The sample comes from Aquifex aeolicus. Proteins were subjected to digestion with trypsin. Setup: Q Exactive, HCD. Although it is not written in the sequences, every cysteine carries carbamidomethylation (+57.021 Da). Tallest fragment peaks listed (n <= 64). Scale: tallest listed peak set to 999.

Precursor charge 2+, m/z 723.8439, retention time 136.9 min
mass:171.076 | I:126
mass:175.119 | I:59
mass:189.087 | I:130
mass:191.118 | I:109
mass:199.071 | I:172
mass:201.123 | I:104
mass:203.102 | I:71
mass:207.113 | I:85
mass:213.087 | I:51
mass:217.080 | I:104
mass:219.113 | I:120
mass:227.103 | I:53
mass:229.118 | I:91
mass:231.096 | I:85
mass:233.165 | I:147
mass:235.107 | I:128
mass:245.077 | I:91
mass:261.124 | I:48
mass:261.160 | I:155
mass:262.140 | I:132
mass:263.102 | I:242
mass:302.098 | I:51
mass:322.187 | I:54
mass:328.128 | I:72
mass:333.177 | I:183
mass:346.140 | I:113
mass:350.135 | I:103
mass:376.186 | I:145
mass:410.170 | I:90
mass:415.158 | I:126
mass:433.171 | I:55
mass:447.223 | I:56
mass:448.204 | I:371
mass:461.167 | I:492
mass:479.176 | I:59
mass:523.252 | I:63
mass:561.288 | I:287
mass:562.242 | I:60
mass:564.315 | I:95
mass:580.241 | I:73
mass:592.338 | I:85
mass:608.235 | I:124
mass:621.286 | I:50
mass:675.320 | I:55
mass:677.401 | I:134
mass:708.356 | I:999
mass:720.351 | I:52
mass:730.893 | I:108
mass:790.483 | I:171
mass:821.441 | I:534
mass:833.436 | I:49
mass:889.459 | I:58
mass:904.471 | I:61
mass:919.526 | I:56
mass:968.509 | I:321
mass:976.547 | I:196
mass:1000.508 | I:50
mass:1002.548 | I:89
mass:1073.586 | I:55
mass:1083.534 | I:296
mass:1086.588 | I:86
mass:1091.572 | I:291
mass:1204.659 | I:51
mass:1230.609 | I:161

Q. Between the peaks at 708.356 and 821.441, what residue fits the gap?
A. The difference is 113.085, which corresponds to leucine or isoleucine (L/I), residue mass 113.084.

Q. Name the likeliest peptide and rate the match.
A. ESFDFIFIDADK
Certainty: 99%

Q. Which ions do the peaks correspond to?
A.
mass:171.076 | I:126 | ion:none
mass:175.119 | I:59 | ion:none
mass:189.087 | I:130 | ion:a2
mass:191.118 | I:109 | ion:none
mass:199.071 | I:172 | ion:b2-H2O
mass:201.123 | I:104 | ion:ID-CO internal
mass:203.102 | I:71 | ion:none
mass:207.113 | I:85 | ion:SF-CO internal
mass:213.087 | I:51 | ion:none
mass:217.080 | I:104 | ion:b2
mass:219.113 | I:120 | ion:none
mass:227.103 | I:53 | ion:none
mass:229.118 | I:91 | ion:ID internal
mass:231.096 | I:85 | ion:none
mass:233.165 | I:147 | ion:FI-CO internal
mass:235.107 | I:128 | ion:SF internal
mass:245.077 | I:91 | ion:none
mass:261.124 | I:48 | ion:none
mass:261.160 | I:155 | ion:FI internal
mass:262.140 | I:132 | ion:y2
mass:263.102 | I:242 | ion:FD internal
mass:302.098 | I:51 | ion:DAD internal
mass:322.187 | I:54 | ion:none
mass:328.128 | I:72 | ion:none
mass:333.177 | I:183 | ion:y3
mass:346.140 | I:113 | ion:b3-H2O
mass:350.135 | I:103 | ion:SFD internal
mass:376.186 | I:145 | ion:DFI internal
mass:410.170 | I:90 | ion:FDF internal
mass:415.158 | I:126 | ion:none
mass:433.171 | I:55 | ion:none
mass:447.223 | I:56 | ion:FIDA internal
mass:448.204 | I:371 | ion:y4
mass:461.167 | I:492 | ion:b4-H2O
mass:479.176 | I:59 | ion:b4
mass:523.252 | I:63 | ion:FDFI internal
mass:561.288 | I:287 | ion:y5
mass:562.242 | I:60 | ion:none
mass:564.315 | I:95 | ion:none
mass:580.241 | I:73 | ion:none
mass:592.338 | I:85 | ion:none
mass:608.235 | I:124 | ion:b5-H2O
mass:621.286 | I:50 | ion:none
mass:675.320 | I:55 | ion:none
mass:677.401 | I:134 | ion:none
mass:708.356 | I:999 | ion:y6
mass:720.351 | I:52 | ion:none
mass:730.893 | I:108 | ion:none
mass:790.483 | I:171 | ion:none
mass:821.441 | I:534 | ion:y7
mass:833.436 | I:49 | ion:none
mass:889.459 | I:58 | ion:none
mass:904.471 | I:61 | ion:none
mass:919.526 | I:56 | ion:none
mass:968.509 | I:321 | ion:y8
mass:976.547 | I:196 | ion:none
mass:1000.508 | I:50 | ion:none
mass:1002.548 | I:89 | ion:none
mass:1073.586 | I:55 | ion:none
mass:1083.534 | I:296 | ion:y9
mass:1086.588 | I:86 | ion:none
mass:1091.572 | I:291 | ion:none
mass:1204.659 | I:51 | ion:none
mass:1230.609 | I:161 | ion:y10

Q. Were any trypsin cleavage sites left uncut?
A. No site was missed.

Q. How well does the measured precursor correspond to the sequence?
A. Error +1.2 ppm vs. calculated m/z 723.8430.

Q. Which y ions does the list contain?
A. y2, y3, y4, y5, y6, y7, y8, y9 and y10.